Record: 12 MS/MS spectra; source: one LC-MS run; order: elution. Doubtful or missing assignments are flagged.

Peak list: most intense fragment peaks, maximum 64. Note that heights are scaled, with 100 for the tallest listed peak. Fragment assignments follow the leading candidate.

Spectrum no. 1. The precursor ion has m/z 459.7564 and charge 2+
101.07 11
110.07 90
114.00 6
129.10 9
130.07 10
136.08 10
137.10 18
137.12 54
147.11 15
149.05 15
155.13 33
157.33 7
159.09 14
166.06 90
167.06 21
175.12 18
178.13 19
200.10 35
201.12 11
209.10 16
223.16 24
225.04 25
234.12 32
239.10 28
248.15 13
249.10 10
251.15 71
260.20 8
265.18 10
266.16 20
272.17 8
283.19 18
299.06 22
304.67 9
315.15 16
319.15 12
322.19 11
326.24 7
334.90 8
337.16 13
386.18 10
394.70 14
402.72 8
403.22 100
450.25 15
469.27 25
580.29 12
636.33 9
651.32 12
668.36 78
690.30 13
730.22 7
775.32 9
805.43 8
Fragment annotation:
y1 +K(+8.01)	155.13
y2 +Q	283.19
y3 +W	469.27
y5 +AQ	668.36
y6 +H	805.43
y6++	403.22
b2 +IH	251.15
b3 +A	322.19
b4 +Q	450.25
b5 +W	636.33
y1-H2O	137.12
y2-H2O	265.18
y2-NH3	266.16
y6-NH3++	394.70
a2	223.16
AQ internal	200.10
HA internal	209.10
QW internal	315.15
HAQ internal	337.16
AQW internal	386.18
immonium Q	101.07
immonium H	110.07
immonium W	159.09
First choice: IHAQWQK(+8.01) (secure, 99%)
Error: +2.1 ppm

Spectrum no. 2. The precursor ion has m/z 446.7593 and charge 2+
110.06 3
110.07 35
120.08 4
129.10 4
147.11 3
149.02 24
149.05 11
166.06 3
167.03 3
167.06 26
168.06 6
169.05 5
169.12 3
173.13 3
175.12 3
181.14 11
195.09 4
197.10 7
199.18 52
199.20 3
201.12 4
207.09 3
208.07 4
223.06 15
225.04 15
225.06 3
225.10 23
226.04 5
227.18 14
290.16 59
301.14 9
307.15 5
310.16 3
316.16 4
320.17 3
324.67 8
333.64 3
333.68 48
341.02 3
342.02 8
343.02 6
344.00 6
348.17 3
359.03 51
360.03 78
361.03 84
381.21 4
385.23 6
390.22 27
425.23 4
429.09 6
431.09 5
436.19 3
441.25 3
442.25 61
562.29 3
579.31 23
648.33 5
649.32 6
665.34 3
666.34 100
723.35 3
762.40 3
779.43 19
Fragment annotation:
y1 +R(+6.02)	181.14
y3 +GF	385.23
y4 +G	442.25
y5 +H	579.31
y5++	290.16
y6 +S	666.34
y6++	333.68
y7 +L	779.43
y7++	390.22
b2 +IL	227.18
y4-NH3	425.23
y5-NH3	562.29
y6-H2O	648.33
y6-NH3	649.32
y6-H2O++	324.67
y7-NH3	762.40
y7-H2O++	381.21
a2	199.18
LS-CO internal	173.13
HG internal	195.09
SH-CO internal	197.10
LS internal	201.12
SH-H2O internal	207.09
SH internal	225.10
immonium H	110.07
immonium F	120.08
First choice: ILSHGGFR(+6.02) (secure, 99%)
Error: +2.1 ppm

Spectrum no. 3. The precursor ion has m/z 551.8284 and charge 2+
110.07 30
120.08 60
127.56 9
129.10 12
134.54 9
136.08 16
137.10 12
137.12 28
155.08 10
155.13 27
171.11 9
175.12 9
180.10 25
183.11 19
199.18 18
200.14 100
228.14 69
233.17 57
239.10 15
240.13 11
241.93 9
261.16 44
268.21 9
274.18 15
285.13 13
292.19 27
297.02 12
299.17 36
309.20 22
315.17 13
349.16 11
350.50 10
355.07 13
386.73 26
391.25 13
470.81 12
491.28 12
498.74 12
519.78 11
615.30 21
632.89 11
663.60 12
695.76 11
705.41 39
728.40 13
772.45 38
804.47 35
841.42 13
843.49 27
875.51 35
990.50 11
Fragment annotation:
y1 +K(+8.01)	155.13
y2 +H	292.19
y3 +V	391.25
y6 +SQV	705.41
y7 +V	804.47
y8 +A	875.51
b2 +NL	228.14
b3 +A	299.17
y1-H2O	137.12
y2-H2O	274.18
a2	200.14
VSQ internal	315.17
immonium H	110.07
First choice: NLAVSQVVHK(+8.01) (secure, 99%)
Error: +3.3 ppm

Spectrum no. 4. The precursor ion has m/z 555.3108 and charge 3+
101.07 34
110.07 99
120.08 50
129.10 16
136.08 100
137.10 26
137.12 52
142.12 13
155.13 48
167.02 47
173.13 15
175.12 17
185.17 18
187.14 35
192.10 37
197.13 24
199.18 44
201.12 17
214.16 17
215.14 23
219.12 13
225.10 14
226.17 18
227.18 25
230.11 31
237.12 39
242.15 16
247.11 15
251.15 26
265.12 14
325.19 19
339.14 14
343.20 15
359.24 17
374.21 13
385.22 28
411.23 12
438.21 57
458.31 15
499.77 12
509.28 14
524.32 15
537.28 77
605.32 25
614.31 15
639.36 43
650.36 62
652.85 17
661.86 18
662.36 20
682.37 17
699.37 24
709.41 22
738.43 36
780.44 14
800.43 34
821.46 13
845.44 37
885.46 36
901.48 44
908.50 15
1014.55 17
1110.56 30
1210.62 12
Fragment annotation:
y1 +K(+8.01)	155.13
y3 +TE	385.22
y6 +SNI	699.37
y7 +T	800.43
y8 +T	901.48
y9 +L	1014.55
b2 +HS	225.10
b3 +N	339.14
b4 +V	438.21
b5 +V	537.28
b6 +I	650.36
y1-H2O	137.12
b13-NH3++	682.37
a5	509.28
immonium H	110.07
First choice: HSNVVILTTSNITEK(+8.01) (secure, 99%)
Error: +4.4 ppm

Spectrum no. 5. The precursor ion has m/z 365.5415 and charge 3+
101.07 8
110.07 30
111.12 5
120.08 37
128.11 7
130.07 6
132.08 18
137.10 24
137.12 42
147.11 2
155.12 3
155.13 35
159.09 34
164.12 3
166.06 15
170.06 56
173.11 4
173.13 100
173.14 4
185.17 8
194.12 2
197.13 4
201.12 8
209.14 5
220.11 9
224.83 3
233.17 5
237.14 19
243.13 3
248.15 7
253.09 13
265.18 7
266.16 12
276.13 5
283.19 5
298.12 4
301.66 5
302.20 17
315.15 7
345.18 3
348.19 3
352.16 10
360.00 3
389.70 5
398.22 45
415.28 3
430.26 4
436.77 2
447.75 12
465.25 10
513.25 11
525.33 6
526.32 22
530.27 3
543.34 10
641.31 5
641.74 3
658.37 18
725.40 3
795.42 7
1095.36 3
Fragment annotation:
y1 +K(+8.01)	155.13
y2 +Q	283.19
y3 +F	430.26
y4 +L	543.34
y5 +D	658.37
y6 +H	795.42
y6++	398.22
y7++ +V	447.75
b2 +SL	201.12
y1-H2O	137.12
y2-H2O	265.18
y2-NH3	266.16
y4-H2O	525.33
y4-NH3	526.32
y6-NH3++	389.70
a2	173.13
VH-CO internal	209.14
VH internal	237.14
HD internal	253.09
FQ internal	276.13
VHD internal	352.16
LVHD internal	465.25
HDLF internal	513.25
immonium Q	101.07
immonium H	110.07
immonium F	120.08
First choice: SLVHDLFQK(+8.01) (secure, 99%)
Error: +1.4 ppm

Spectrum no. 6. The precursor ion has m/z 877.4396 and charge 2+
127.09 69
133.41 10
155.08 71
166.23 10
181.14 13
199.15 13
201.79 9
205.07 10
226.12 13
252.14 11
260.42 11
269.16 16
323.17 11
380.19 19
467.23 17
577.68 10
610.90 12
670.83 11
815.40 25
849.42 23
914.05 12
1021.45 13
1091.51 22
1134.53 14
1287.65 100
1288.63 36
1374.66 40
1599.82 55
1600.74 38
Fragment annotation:
y1 +R(+6.02)	181.14
y7	815.40
y9 +FE	1091.51
y11 +PV	1287.65
y12 +S	1374.66
y14 +PQ	1599.82
b2 +GP	155.08
b3 +P	252.14
b4 +Q	380.19
b5 +S	467.23
a2	127.09
PQ internal	226.12
PPQ internal	323.17
First choice: GPPQSPVFEGVYNNSR(+6.02) (favoured, 75%); something unlisted (outside chance, 25%)

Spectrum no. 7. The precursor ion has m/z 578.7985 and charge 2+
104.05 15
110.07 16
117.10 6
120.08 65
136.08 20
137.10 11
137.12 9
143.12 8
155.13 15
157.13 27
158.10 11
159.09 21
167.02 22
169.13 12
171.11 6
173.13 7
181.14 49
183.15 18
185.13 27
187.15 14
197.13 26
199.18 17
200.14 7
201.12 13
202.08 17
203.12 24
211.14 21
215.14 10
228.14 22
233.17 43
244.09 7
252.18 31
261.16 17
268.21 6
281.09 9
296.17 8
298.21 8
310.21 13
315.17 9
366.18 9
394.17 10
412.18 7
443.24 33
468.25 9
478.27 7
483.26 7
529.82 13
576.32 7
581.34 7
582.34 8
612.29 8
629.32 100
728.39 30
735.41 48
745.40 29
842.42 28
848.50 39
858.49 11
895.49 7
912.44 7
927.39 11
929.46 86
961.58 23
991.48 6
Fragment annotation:
y1 +R(+6.02)	181.14
y2 +D	296.17
y3 +F	443.24
y4 +W	629.32
y5 +V	728.39
y6 +N	842.42
y7 +S	929.46
b3 +GGI	228.14
b4 +S	315.17
y4-NH3	612.29
y7-NH3	912.44
b5-NH3	412.18
a3	200.14
immonium F	120.08
immonium W	159.09
First choice: GGISNVWFDR(+6.02) (secure, 99%)
Error: +4.8 ppm

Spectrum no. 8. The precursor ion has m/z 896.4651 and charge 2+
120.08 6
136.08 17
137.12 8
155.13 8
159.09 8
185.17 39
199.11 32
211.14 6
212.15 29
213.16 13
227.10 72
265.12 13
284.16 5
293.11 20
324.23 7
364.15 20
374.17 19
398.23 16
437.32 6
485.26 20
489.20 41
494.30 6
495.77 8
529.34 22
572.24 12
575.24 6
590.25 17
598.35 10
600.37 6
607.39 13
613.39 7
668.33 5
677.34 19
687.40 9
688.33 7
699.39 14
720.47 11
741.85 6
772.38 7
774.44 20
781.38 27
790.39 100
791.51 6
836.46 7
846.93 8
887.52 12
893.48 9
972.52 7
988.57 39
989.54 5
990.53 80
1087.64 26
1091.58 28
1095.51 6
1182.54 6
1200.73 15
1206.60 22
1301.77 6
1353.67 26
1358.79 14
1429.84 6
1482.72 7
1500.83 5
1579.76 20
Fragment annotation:
y1 +K(+8.01)	155.13
y2 +G	212.15
y3 +W	398.23
y4 +S	485.26
y5 +L	598.35
y6 +T	699.39
y7 +H	836.46
y8 +G	893.48
y9 +P	990.53
y9++	495.77
y10 +T	1091.58
y11 +D	1206.60
y12 +F	1353.67
y12++	677.34
y13 +E	1482.72
y14 +P	1579.76
y14++	790.39
y15++ +L	846.93
b2 +VL	213.16
y1-H2O	137.12
y9-H2O	972.52
y12-H2O++	668.33
y14-H2O++	781.38
a2	185.17
TP internal	199.11
LP internal	211.14
PE internal	227.10
FDT internal	364.15
PEF internal	374.17
PEFD internal	489.20
PEFDT internal	590.25
immonium F	120.08
immonium W	159.09
First choice: VLPEFDTPGHTLSWGK(+8.01) (secure, 99%)
Error: +4.1 ppm

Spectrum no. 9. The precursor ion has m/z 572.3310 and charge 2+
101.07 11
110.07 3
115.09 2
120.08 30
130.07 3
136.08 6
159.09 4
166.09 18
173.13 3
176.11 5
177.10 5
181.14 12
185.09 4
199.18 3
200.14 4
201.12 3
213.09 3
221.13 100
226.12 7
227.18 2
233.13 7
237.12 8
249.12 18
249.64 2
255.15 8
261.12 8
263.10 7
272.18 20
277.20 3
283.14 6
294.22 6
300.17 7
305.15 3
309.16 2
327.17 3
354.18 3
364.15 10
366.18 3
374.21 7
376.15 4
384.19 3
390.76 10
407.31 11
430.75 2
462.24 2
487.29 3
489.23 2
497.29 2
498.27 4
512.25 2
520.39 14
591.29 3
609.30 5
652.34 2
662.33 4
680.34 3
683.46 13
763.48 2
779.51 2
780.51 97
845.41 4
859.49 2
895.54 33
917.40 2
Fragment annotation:
y1 +R(+6.02)	181.14
y2 +I	294.22
y3 +I	407.31
y4 +I	520.39
y5 +Y	683.46
y6 +P	780.51
y6++	390.76
y7 +D	895.54
b2 +TF	249.12
b3 +D	364.15
y2-NH3	277.20
y6-NH3	763.48
a2	221.13
DP-CO internal	185.09
II-CO internal	199.18
DP internal	213.09
II internal	227.18
PY-CO internal	233.13
PY internal	261.12
FD internal	263.10
PYI internal	374.21
DPY internal	376.15
PYII internal	487.29
DPYI internal	489.23
immonium F	120.08
immonium Y	136.08
First choice: TFDPYIIIR(+6.02) (secure, 99%)
Error: +3.8 ppm

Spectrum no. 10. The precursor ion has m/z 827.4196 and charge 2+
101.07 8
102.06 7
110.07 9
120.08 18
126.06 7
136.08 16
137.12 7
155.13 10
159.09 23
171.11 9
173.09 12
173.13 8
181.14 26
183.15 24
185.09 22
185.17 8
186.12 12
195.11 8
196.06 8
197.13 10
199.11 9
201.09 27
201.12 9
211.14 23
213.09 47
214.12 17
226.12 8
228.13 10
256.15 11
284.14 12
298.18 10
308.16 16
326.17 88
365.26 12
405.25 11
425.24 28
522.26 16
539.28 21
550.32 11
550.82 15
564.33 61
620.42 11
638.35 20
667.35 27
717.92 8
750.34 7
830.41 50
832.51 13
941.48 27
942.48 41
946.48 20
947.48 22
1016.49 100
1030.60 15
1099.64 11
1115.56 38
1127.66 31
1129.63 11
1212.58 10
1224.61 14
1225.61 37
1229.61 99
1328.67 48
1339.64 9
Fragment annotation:
y1 +R(+6.02)	181.14
y6	667.35
y7 +Y	830.41
y8 +W	1016.49
y9 +V	1115.56
y10 +N	1229.61
y11 +V	1328.67
b2 +DP	213.09
b3 +I	326.17
b4 +V	425.24
b5 +N	539.28
b6 +V	638.35
y10-NH3	1212.58
b3-H2O	308.16
b5-NH3	522.26
a2	185.09
a3	298.18
PI-CO internal	183.15
VN-CO internal	186.12
PI internal	211.14
VN internal	214.12
immonium E	102.06
immonium Y	136.08
immonium W	159.09
First choice: DPIVNVWYSVNGER(+6.02) (secure, 99%)
Error: -0.5 ppm

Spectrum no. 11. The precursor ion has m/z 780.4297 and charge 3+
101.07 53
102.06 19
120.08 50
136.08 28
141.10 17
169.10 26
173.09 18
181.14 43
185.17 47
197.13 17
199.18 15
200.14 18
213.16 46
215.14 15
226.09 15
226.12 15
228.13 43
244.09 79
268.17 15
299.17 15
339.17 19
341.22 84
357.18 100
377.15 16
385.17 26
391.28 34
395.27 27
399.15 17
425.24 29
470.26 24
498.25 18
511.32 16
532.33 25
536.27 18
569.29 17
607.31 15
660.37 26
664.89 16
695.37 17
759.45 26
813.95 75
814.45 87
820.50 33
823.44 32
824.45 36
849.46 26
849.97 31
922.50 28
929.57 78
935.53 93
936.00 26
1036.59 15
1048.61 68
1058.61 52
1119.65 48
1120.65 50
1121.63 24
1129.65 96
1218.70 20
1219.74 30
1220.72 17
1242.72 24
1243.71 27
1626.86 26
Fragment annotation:
y1 +R(+6.02)	181.14
y3 +TI	395.27
y4 +H	532.33
y6 +NL	759.45
y8 +GL	929.57
y9 +E	1058.61
y10 +A	1129.65
y11 +I	1242.72
y15++	813.95
y16++ +A	849.46
b2 +QD	244.09
b3 +L	357.18
b4 +L	470.26
b2-H2O	226.09
b3-H2O	339.17
b7-H2O	695.37
a1	101.07
AP-CO internal	141.10
AP internal	169.10
TA internal	173.09
LT-H2O internal	197.13
LN-CO internal	200.14
LT internal	215.14
LN internal	228.13
LNL internal	341.22
PASE internal	385.17
PASEI internal	498.25
PASEIA internal	569.29
immonium E	102.06
y15++ M+1	814.45
y11 M+1	1243.71
First choice: QDLLTAAPASEIAEGLNLHTIR(+6.02) (secure, 99%)
Error: +3.6 ppm

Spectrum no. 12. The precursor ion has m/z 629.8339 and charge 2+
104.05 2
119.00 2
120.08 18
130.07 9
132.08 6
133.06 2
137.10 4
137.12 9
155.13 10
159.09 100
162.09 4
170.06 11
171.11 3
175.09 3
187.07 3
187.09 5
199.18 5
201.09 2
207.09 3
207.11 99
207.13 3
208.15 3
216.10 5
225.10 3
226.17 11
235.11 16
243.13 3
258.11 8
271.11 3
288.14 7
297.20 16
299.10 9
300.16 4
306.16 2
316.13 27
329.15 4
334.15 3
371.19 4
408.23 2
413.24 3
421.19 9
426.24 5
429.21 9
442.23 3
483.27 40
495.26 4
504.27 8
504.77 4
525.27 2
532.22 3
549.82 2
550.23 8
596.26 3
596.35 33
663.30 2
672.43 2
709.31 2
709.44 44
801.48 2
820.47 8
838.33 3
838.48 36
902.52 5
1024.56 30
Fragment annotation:
y1 +K(+8.01)	155.13
y2 +A	226.17
y3 +A	297.20
y4 +E	426.24
y5 +G	483.27
y6 +I	596.35
y7 +L	709.44
y8 +E	838.48
y9 +W	1024.56
b2 +SF	235.11
b3 +W	421.19
b4 +E	550.23
y1-H2O	137.12
y2-H2O	208.15
y4-H2O	408.23
y8-H2O	820.47
y9-NH3++	504.27
b4-H2O	532.22
a2	207.11
IG internal	171.11
GE internal	187.07
EA internal	201.09
EL internal	243.13
GEA internal	258.11
WE-CO internal	288.14
IGE internal	300.16
FW-CO internal	306.16
WE internal	316.13
GEAA internal	329.15
FW internal	334.15
IGEA internal	371.19
ELIG internal	413.24
WEL internal	429.21
immonium F	120.08
immonium W	159.09
First choice: SFWELIGEAAK(+8.01) (secure, 99%)
Error: +3.8 ppm

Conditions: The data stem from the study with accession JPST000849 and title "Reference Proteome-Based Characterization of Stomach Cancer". The analysed material came from Homo sapiens. Gastric cancer cell lysates mixed with a heavy SILAC-labelled reference proteome, digested, peptides fractionated, and fractions analysed by LC-MS/MS on a Q Exactive. Recorded for this sample: strain: SNU-16; material: cells; health: stomach cancer; fraction: fraction 6. Digestion was done with trypsin. Instrument: Q Exactive (fragmentation by HCD).